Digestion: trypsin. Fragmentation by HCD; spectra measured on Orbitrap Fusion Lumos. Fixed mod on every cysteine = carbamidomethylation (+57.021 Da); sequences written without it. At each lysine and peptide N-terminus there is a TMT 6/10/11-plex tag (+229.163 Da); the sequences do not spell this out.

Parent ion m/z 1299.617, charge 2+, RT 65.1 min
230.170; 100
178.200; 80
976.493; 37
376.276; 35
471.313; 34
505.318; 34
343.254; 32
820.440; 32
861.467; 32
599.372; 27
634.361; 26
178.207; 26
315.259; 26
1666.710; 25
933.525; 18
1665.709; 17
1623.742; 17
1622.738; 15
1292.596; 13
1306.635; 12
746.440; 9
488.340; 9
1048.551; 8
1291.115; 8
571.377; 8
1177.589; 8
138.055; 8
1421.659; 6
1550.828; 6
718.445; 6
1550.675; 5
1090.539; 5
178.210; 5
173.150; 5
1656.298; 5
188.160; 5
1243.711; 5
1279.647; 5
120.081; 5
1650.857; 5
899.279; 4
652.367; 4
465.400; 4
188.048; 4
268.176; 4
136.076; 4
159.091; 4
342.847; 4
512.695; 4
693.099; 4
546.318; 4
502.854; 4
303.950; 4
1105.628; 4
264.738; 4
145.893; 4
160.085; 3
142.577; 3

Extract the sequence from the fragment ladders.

Neutral precursor mass: 2597.219 Da, from m/z 1299.617 at charge 2+.

y series, C-terminal residue first, counted from water plus a proton (19.018):
y1 376.276: +357.258 = K(+229.16)
y2 505.318: +129.042 = E
y3 634.361: +129.043 = E
y4 820.440: +186.079 = W
y5 933.525: +113.085 = L/I
y6 1048.551: +115.026 = D
y8 1306.635: +258.084 = possibly E + E
y? 1622.738: +316.103 = a stretch of undetermined residues
Remainder from the last y ion to MH+: 975.49 = a stretch of undetermined residues

b ions: N-terminus first, starting mass one proton (1.007):
b1 343.254: +342.247 = L/I with the terminal +229.16
b2 471.313: +128.059 = Q
b3 599.372: +128.059 = Q
b4 746.440: +147.068 = F
b5 861.467: +115.027 = D
b6 976.493: +115.026 = D
b? 1090.539: +114.046 = possibly N, or G + G
b? 1292.596: +202.057 = tentatively D + S, order unknown
b? 1550.675: +258.079 = possibly E + E
b? 1665.709: +115.034 = D

Combined: LQQFDD[gap 114.046][gap 202.057][gap 258.079]DLWEEK. These steps give only the mass of each gap. L = Leu or Ile.

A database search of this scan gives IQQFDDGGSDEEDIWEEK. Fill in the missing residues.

- GG: calculated 114.043, observed 114.046
- SD: calculated 202.059, observed 202.057
- EE: calculated 258.085, observed 258.079
The whole peptide comes to 2597.218 Da, against 2597.219 measured.

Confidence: 99%
Peak labels:
Imm-F	120.081
Imm-W	159.091
cleaved tag	230.170
a1+	315.259
b1+	343.254
y1+	376.276
b2+	471.313
y2+	505.318
a3+	571.377
b3+	599.372
y3+	634.361
a4+	718.445
b4+	746.440
y4+	820.440
b5+	861.467
y5+	933.525
b6+	976.493
y6+	1048.551
b8+	1090.539
precursor-NH3++	1291.115
b10+	1292.596
y8+	1306.635
b12+	1550.675
y12+	1622.738
y12+ iso1	1623.742
b13+	1665.709
b13+ iso1	1666.710